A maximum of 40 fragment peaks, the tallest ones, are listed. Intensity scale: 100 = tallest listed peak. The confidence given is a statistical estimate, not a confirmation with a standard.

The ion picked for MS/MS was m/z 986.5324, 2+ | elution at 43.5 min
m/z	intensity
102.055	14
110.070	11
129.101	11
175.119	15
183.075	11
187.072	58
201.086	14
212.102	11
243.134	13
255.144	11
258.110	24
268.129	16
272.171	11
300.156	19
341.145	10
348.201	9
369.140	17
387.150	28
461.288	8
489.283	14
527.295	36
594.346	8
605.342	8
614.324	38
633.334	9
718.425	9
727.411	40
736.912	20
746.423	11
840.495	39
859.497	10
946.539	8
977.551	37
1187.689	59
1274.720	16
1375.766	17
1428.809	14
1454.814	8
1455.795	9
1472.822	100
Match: EAGELPTSPLHLLSPGTPR [0.99]
Elemental formula: C87H142N24O28
Theoretical neutral mass: 1971.0425 Da
Precursor mass error: +3.9 ppm
Share of listed intensity explained: 87%
Precursor neutral mass: 1971.050 Da
Order not fixed by the main ion series: E1-A2, P9-L10, P15-T17
Peak assignments:
102.055	14	a1
110.070	11	imm H
129.101	11	n/a
175.119	15	y1
183.075	11	b2-H2O
187.072	58	internal GE
201.086	14	b2
212.102	11	n/a
243.134	13	internal EL
255.144	11	y2-NH3
258.110	24	b3
268.129	16	n/a
272.171	11	y2
300.156	19	internal GEL
341.145	10	n/a
348.201	9	internal PLH
369.140	17	b4-H2O
387.150	28	b4
461.288	8	internal PLHL
489.283	14	y9++
527.295	36	y5
594.346	8	y11++
605.342	8	n/a
614.324	38	y6
633.334	9	internal PTSPLH
718.425	9	n/a
727.411	40	y7
736.912	20	y14++
746.423	11	n/a
840.495	39	y8
859.497	10	n/a
946.539	8	n/a
977.551	37	y9
1187.689	59	y11
1274.720	16	y12
1375.766	17	y13
1428.809	14	n/a
1454.814	8	y14-H2O
1455.795	9	y14-NH3
1472.822	100	y14

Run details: Recorded for this sample: run type: standard. Tandem mass spectra were obtained by HCD. Sample: chemically synthesised peptides.